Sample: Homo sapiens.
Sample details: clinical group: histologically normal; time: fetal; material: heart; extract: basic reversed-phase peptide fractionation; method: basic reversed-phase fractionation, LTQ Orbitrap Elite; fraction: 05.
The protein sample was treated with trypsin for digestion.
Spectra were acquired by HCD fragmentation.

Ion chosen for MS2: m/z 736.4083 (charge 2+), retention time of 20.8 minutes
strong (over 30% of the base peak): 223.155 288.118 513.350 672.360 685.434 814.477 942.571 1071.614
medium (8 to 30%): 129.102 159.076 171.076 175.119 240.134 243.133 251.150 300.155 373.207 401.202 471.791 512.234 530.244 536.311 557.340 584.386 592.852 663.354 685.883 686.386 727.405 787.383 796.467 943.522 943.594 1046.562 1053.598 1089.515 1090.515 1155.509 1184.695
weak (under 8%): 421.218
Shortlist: {"TGELEKETAPLRK": "confident, 99%"}
Modifications: none
Elemental formula: C63H110N18O22
Monoisotopic mass: 1470.8042 Da
Precursor error: -1.5 ppm
Explained intensity: 73%
Source protein: Remodeling and spacing factor 1 (RSF1, Q96T23)
Location: 499-511
Precursor neutral mass: 1470.802 Da
Stretches of unproven order: P10-R12
Peak assignments: {"129.102": "y1-H2O", "159.076": "b2", "243.133": "int EL", "288.118": "b3", "300.155": "int GEL", "373.207": "a4", "401.202": "b4", "471.791": "y8^2", "512.234": "b5-H2O", "513.350": "y4", "530.244": "b5", "536.311": "y9^2", "584.386": "y5", "592.852": "y10^2", "663.354": "b12^2", "685.434": "y6", "685.883": "y12^2", "727.405": "precursor-H2O^2", "787.383": "b7", "796.467": "y7-H2O", "814.477": "y7", "942.571": "y8", "1053.598": "y9-H2O", "1071.614": "y9", "1184.695": "y10"}